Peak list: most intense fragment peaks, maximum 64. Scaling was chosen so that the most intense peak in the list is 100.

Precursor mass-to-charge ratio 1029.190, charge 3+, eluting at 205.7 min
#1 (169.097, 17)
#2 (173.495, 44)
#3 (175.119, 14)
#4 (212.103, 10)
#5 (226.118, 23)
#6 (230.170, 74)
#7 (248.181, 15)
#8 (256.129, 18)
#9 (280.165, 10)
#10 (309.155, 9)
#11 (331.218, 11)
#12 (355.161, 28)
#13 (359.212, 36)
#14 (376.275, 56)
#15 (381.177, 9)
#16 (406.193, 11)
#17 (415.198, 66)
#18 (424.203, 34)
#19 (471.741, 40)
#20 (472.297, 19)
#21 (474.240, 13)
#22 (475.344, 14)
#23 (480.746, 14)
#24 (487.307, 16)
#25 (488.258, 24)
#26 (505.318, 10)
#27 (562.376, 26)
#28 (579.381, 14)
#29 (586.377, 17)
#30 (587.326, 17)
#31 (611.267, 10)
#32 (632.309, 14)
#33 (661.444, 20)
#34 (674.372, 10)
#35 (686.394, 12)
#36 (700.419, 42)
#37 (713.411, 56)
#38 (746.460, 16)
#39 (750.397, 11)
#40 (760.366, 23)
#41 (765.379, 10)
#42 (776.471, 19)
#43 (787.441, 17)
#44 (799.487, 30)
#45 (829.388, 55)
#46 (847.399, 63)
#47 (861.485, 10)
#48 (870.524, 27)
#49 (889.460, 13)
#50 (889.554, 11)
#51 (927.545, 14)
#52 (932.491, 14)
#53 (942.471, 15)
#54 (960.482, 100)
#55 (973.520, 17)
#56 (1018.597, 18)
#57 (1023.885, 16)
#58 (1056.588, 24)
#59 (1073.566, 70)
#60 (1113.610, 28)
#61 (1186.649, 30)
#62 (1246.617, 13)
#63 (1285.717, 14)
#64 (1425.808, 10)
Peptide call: [TMT6plex]-EDGTQSLIIVPASPSDSGEWTVVAQNR
ID confidence: 99%
Modifications: a TMT 6/10/11-plex tag on the N-terminus; Molecular formula: C130[13C]4H214N35[15N]O47; Theoretical neutral mass: 3084.5567 Da; Share of listed intensity explained: 42%; Cleavages seen: 16 of 26; Precursor neutral mass: 3084.548 Da
Fragment ions: {"y1+": 175.119, "cleaved tag": 230.170, "PAS internal": 256.129, "a1+": 331.218, "b1+": 359.212, "b2+": 474.240, "y4+": 488.258, "y5+": 587.326, "b4+": 632.309, "y6+": 686.394, "b5+": 760.366, "y7+": 787.441, "b6-H2O+": 829.388, "b6+": 847.399, "a7+": 932.491, "b7-H2O+": 942.471, "b7+": 960.482, "y8+": 973.520, "b8+": 1073.566, "b9+": 1186.649, "y11+": 1246.617, "b10+": 1285.717}

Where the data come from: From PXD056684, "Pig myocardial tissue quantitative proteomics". Species sampled: Sus scrofa domesticus. Experimental condition: strain: Large White; material: myocardial tissue. Proteins were subjected to digestion with trypsin. Fragment spectra were generated by HCD and measured on Orbitrap Fusion.